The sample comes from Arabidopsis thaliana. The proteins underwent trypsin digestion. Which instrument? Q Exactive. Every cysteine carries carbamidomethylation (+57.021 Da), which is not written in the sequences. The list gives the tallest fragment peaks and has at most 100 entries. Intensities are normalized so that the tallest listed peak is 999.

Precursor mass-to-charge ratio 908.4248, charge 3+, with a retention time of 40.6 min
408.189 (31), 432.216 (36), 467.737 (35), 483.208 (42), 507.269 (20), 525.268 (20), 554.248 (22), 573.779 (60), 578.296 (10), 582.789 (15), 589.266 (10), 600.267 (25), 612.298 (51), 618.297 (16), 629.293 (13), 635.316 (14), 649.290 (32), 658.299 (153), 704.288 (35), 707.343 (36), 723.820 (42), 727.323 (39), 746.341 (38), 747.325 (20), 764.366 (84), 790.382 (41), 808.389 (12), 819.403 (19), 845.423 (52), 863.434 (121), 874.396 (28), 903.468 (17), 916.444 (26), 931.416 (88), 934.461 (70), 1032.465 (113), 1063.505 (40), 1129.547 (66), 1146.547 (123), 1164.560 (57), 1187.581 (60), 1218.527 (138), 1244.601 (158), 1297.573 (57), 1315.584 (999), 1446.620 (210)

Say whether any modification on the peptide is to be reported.
No modification to report.

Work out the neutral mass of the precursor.
2722.253 Da, obtained as 3 × (m/z − 1.00728).

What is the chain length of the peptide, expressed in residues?
Length: 25 residues.

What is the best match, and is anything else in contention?
QVEPYFVAETIMPGETGFDSYGASK
Certainty: very high, 99%

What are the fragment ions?
y5 at 525.268; y6 +S at 612.298; y7 +D at 727.323; y8 +F at 874.396; y9 +G at 931.416; y10 +T at 1032.465; y12 +GE at 1218.527; y13 +P at 1315.584; y13(2+) at 658.299; y14 +M at 1446.620; y14(2+) at 723.820; b6 at 764.366; b7 +V at 863.434; b8 +A at 934.461; b9 +E at 1063.505; b10 +T at 1164.560; y13-H2O at 1297.573; y13-H2O(2+) at 649.290; b5-NH3 at 600.267; b6-H2O at 746.341; b6-NH3 at 747.325; b7-H2O at 845.423; b8-H2O at 916.444; b10-H2O at 1146.547; internal PYFVA at 578.296; internal PGETGF at 589.266; internal PYFVAE at 707.343